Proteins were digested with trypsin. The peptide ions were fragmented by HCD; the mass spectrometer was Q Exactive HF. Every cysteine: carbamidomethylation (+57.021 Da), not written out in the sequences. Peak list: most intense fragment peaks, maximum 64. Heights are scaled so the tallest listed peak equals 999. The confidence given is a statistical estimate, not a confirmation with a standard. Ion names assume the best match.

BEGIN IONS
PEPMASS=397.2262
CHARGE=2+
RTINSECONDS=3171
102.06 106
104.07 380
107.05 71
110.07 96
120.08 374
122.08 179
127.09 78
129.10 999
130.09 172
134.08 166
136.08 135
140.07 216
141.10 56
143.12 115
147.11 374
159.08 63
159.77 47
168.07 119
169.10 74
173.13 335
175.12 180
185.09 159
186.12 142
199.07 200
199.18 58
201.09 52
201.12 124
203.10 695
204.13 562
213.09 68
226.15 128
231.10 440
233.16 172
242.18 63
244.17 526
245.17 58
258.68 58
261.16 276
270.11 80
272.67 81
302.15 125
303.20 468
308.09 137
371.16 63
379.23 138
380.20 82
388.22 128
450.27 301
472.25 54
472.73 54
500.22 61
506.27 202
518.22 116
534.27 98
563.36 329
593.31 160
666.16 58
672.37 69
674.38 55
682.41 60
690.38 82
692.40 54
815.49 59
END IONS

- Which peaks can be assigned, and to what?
  102.06: E immonium
120.08: F immonium
129.10: y1-H2O
130.09: y1-NH3
147.11: y1
186.12: y2-H2O
203.10: a2
204.13: y2
213.09: b2-H2O
231.10: b2
303.20: y3
388.22: parent-H2O^2
450.27: y4
563.36: y5
674.38: y6-H2O
692.40: y6

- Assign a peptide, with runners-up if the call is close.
  TEIFVGK
Assignment confidence: 99%

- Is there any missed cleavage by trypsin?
  No, none.